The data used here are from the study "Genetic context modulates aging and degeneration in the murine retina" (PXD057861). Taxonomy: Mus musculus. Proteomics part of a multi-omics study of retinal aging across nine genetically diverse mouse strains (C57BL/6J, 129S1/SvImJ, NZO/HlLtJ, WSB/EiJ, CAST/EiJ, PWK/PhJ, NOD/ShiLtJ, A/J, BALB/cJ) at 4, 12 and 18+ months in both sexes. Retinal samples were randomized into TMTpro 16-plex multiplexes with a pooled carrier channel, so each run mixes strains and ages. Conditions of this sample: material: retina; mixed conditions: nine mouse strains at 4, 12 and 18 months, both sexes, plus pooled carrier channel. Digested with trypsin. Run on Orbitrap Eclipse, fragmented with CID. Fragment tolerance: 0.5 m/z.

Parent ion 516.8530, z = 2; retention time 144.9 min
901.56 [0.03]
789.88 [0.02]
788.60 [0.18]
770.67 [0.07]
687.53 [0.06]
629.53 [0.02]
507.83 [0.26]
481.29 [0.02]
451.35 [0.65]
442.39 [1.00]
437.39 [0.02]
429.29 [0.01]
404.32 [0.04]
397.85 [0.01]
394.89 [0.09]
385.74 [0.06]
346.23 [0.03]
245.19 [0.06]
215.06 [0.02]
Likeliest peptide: [+304.2071]-VLGLTLL
Reliability: 99%
Chemical formula: C43[13C]7H90N8[15N]2O12
Calculated monoisotopic mass: 1031.6915 Da
Error: -0.1 ppm
Backbone bonds with an ion: 4 of 6
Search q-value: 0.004
Termini: one end was not made by the enzyme
Assigned peaks:
y2 +LL 245.19
y3 +T 346.23
y6 +LGL 629.53
b1 +[+304.2071]-V 404.32
b4 +LGL 687.53
b5 +T 788.60
b6 +L 901.56
b5-18 770.67
parent-18^2 507.83